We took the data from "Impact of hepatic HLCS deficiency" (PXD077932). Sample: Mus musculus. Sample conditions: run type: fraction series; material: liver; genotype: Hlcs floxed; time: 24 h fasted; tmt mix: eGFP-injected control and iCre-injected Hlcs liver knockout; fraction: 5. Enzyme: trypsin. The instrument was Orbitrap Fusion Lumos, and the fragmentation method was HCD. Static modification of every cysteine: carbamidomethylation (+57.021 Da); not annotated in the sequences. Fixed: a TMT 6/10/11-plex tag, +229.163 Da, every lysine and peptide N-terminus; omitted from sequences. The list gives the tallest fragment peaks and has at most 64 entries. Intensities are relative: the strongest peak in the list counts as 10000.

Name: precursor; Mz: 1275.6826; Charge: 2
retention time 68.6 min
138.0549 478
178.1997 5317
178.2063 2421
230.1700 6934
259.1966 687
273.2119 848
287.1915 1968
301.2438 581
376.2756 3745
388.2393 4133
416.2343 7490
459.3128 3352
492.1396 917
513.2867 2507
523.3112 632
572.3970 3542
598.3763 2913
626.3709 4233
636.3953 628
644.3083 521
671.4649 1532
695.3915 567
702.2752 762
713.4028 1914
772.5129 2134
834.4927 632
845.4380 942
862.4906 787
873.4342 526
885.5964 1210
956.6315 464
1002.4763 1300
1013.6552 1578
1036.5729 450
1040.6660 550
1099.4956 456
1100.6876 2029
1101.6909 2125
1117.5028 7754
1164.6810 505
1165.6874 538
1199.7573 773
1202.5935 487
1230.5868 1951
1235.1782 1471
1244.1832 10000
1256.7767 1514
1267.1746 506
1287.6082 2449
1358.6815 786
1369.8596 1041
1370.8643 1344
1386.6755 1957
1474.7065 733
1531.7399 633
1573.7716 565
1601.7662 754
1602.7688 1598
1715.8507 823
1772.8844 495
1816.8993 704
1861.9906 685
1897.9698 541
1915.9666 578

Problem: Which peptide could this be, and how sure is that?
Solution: {"GEPISCEDLGVSGALTVLM[Oxidation]K": "very high"}

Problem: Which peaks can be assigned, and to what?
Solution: 230.1700 -> intact tag, 259.1966 -> a1, 287.1915 -> b1, 376.2756 -> y1, 388.2393 -> a2, 416.2343 -> b2, 459.3128 -> y2-CH4SO, 492.1396 -> internal SCED, 513.2867 -> b3, 523.3112 -> y2, 572.3970 -> y3-CH4SO, 598.3763 -> a4, 626.3709 -> b4, 636.3953 -> y3, 671.4649 -> y4-CH4SO, 695.3915 -> b5-H2O, 702.2752 -> internal PISCED, 713.4028 -> b5, 772.5129 -> y5-CH4SO, 845.4380 -> a6, 873.4342 -> b6, 885.5964 -> y6-CH4SO, 956.6315 -> y7-CH4SO, 1002.4763 -> b7, 1013.6552 -> y8-CH4SO, 1099.4956 -> b8-H2O, 1100.6876 -> y9-CH4SO, 1101.6909 -> y9-CH4SO+i, 1117.5028 -> b8, 1164.6810 -> y9, 1165.6874 -> y9+i, 1199.7573 -> y10-CH4SO, 1202.5935 -> a9, 1230.5868 -> b9, 1256.7767 -> y11-CH4SO, 1267.1746 -> p-NH3^2, 1287.6082 -> b10, 1358.6815 -> a11, 1369.8596 -> y12-CH4SO, 1370.8643 -> y12-CH4SO+i, 1386.6755 -> b11, 1573.7716 -> a14, 1601.7662 -> b14

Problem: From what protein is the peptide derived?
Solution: C-1-tetrahydrofolate synthase, cytoplasmic (Mthfd1, Q922D8), residues 597 to 616.